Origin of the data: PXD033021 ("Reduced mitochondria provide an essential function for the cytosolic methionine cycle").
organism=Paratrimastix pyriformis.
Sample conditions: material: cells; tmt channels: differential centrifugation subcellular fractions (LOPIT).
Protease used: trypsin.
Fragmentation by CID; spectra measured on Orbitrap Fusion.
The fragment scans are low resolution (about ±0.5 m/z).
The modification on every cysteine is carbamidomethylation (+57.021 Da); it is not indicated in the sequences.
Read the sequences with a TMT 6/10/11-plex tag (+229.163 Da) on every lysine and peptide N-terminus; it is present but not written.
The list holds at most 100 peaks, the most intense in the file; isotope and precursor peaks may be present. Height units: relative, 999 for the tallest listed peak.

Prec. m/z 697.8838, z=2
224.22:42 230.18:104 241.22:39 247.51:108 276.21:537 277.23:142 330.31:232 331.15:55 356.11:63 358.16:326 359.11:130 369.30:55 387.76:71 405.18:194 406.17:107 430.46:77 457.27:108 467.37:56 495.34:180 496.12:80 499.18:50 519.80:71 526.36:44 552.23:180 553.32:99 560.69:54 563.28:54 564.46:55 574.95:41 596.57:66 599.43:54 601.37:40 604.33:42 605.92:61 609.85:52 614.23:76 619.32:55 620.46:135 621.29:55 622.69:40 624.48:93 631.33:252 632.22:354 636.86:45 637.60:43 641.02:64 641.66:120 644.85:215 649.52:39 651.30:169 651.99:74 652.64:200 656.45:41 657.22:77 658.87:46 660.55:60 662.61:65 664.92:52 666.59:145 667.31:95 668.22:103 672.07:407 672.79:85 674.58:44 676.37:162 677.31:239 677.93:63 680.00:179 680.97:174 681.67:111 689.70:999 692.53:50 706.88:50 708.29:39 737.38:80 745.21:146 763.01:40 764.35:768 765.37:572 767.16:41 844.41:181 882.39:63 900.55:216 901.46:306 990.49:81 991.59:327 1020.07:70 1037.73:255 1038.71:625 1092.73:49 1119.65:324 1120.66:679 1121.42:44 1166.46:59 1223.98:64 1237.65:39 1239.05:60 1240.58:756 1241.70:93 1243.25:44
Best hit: QHGVIPEQ(deam)TR (confidence 0.98)
PTMs: deamidation on Q8
Formula: C57[13C]4H100N17[15N]O19
Precursor error: +1.0 ppm
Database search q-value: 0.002
Organism: Paratrimastix pyriformis
Precursor neutral mass: 1393.753 Da
Peak identities: [(764.35, "b5"), (276.21, "y2"), (358.16, "b1"), (1119.65, "b8"), (631.33, "y5"), (330.31, "a1"), (900.55, "y8"), (405.18, "y3"), (552.23, "b3"), (495.34, "b2"), (651.30, "b4"), (990.49, "b7"), (614.23, "y5-NH3"), (467.37, "a2")]